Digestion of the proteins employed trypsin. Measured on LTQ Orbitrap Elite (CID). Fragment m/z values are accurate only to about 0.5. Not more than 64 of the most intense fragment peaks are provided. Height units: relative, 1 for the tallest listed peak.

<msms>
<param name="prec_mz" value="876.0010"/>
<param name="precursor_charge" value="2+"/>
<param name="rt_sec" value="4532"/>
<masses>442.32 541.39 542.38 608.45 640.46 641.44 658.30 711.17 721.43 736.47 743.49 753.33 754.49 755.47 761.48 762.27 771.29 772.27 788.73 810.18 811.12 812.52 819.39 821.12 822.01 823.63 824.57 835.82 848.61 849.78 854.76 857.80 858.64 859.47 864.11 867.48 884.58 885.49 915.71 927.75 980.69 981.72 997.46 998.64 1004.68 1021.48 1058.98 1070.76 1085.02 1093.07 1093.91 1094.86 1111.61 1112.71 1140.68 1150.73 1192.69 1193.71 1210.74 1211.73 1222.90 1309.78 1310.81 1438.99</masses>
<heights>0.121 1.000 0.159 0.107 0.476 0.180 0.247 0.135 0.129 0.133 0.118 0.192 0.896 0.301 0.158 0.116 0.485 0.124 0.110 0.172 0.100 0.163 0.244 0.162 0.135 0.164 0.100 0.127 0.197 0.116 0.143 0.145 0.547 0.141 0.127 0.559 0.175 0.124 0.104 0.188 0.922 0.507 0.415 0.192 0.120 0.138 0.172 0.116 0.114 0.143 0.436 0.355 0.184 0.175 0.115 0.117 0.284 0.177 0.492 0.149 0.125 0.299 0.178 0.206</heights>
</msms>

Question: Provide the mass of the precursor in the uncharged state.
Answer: 1749.987 Da; that is (m/z − 1.00728) times 2.

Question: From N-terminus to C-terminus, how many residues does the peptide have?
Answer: Peptide length = 16 residues.

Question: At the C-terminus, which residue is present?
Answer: Residue: lysine (K).

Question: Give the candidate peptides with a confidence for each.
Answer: NPTESEIIINVPLALK, high, 99%

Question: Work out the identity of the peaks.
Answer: 541.39 = y5; 980.69 = y9; 754.49 = y7; 981.72 = y9 isotope; 1210.74 = b11; 771.29 = b7; 640.46 = y6; 1093.91 = y10; 997.46 = b9; 1094.86 = y10 isotope; 755.47 = y7 isotope; 1309.78 = y12; 1192.69 = b11-18; 658.30 = b6; 1438.99 = y13; 753.33 = b7-18; 998.64 = b9 isotope; 1111.61 = b10; 641.44 = y6 isotope; 1310.81 = y12 isotope; 1193.71 = b11-18 isotope; 884.58 = b8; 542.38 = y5 isotope; 1211.73 = b11 isotope; 736.47 = y7-18; 1222.90 = y11; 885.49 = b8 isotope; 772.27 = b7 isotope; 442.32 = b4; 743.49 = a7

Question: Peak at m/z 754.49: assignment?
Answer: m/z: 754.49 | Ion: y7 | Description: the last 7 residues (NVPLALK), charge 1+